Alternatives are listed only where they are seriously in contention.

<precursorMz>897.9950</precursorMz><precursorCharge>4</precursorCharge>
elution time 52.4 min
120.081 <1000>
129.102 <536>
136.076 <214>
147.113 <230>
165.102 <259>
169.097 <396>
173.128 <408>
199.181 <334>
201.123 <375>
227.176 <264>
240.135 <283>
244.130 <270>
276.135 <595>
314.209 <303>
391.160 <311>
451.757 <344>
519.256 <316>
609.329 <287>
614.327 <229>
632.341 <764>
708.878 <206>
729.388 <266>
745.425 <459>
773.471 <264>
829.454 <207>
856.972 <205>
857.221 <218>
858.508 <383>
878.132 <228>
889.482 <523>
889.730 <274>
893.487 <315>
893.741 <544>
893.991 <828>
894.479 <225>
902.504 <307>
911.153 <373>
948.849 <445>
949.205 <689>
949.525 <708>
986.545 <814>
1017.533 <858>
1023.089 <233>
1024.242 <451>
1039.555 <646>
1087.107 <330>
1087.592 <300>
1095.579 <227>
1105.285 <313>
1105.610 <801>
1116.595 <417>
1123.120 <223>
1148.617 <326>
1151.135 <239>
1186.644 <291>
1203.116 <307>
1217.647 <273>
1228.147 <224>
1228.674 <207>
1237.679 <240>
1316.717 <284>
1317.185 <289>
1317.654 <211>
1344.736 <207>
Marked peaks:
| m/z | ion |
|---|---|
| 120.081 | imm F |
| 129.102 | y1-H2O+ |
| 147.113 | y1+ |
| 199.181 | internal-IL-CO |
| 201.123 | y2-NH3+ |
| 227.176 | internal-IL |
| 244.130 | internal-DK |
| 276.135 | b2+ |
| 391.160 | b3+ |
| 451.757 | y8++ |
| 519.256 | b4+ |
| 609.329 | y11++ |
| 614.327 | b5-H2O+ |
| 632.341 | b5+ |
| 708.878 | y14++ |
| 745.425 | b6+ |
| 773.471 | y7+ |
| 858.508 | b7+ |
| 878.132 | y24+++ |
| 893.487 | parent-H2O++++ |
| 893.741 | parent-NH3++++ |
| 893.991 | parent-NH3++++ 13C |
| 902.504 | y8+ |
| 911.153 | y25+++ |
| 948.849 | y26+++ |
| 986.545 | y27+++ |
| 1017.533 | y9+ |
| 1024.242 | y28+++ |
| 1087.107 | b18++ |
| 1095.579 | y20++ |
| 1105.285 | y30+++ |
| 1105.610 | y30+++ 13C |
| 1116.595 | y10+ |
| 1151.135 | b20++ |
| 1186.644 | b21++ |
| 1203.116 | y22++ |
| 1217.647 | y11+ |
| 1228.674 | b22-NH3++ |
Rank 1: FQDKILIVNLSQLERVFEAGATVDENTLRAAK
Match confidence: 99%
Runners-up: none
Modifications: none
Chemical formula: C159H262N44O50
Bond coverage: 17 of 31
Protein: Large ribosomal subunit protein uL15 (rplO, B2UQM8)
Residues: 72-103
Taxon: Akkermansia muciniphila
Residues whose order the peaks leave open: F1-Q2, N9-L10, S11-Q12, L13-E18, A19-G20, N26-A31

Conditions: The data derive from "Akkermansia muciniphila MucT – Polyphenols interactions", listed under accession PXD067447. Sample: Akkermansia muciniphila ATCC BAA-835. Sample details: strain: MucT (ATCC BAA-835); material: cells; medium: basal medium; treatment: vehicle control; time: 12 h. For digestion, trypsin was used. Acquisition: HCD on Orbitrap Exploris 480.